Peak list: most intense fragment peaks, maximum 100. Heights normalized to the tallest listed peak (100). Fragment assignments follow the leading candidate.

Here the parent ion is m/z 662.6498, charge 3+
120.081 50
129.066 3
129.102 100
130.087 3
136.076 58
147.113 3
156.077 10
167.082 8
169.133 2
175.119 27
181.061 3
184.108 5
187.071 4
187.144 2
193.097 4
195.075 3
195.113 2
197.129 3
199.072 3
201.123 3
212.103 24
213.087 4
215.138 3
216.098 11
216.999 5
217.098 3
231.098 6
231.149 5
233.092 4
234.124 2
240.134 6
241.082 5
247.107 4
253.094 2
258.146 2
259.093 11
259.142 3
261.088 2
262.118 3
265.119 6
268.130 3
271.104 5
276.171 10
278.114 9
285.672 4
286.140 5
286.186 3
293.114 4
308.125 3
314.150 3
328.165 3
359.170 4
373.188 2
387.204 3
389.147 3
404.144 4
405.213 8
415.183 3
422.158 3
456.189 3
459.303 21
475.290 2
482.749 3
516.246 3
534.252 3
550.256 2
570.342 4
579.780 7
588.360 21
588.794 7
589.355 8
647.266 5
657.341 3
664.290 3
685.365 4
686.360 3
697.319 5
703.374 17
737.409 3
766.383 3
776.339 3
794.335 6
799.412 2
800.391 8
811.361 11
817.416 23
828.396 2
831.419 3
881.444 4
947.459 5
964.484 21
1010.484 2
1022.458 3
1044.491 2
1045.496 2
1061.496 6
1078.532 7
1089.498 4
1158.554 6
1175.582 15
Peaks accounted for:
175.119: y1
459.303: y4
703.374: y6
817.416: y7
964.484: y8
482.749: y8²⁺
1078.532: y9
1175.582: y10
276.171: b2
405.213: b3
534.252: b4
697.319: b5
811.361: b6
1022.458: b8
286.186: y2-NH3
570.342: y5-H2O
285.672: y5-H2O²⁺
685.365: y6-H2O
799.412: y7-H2O
800.391: y7-NH3
947.459: y8-NH3
1061.496: y9-NH3
1158.554: y10-NH3
579.780: y10-NH3²⁺
259.142: b2-NH3
387.204: b3-H2O
516.246: b4-H2O
794.335: b6-NH3
184.108: internal NP-CO
187.071: internal EG
212.103: internal NP
231.098: internal EE-CO
234.124: internal NF-CO
240.134: internal KE-H2O
241.082: internal EE-H2O
258.146: internal KE
259.093: internal EE
262.118: internal NF
265.119: internal EY-CO
268.130: internal EGV-H2O
278.114: internal YN
286.140: internal EGV
293.114: internal EY
359.170: internal PNF
404.144: internal EEY-H2O
422.158: internal EEY
120.081: immonium F
136.076: immonium Y
Candidate sequences:
#1 FKEEYNPNFNDEGVKR (0.99)
Modified residues: none; Share of listed intensity explained: 60%; Backbone bonds with an ion: 11 of 15; Order not fixed by the main ion series: F1-K2, D11-E12, G13-K15

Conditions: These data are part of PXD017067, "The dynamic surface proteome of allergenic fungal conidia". Experimental condition: organism: Alternaria alternata; material: resting conidia. Enzymatic digestion was performed using trypsin. MS/MS acquired on Q Exactive.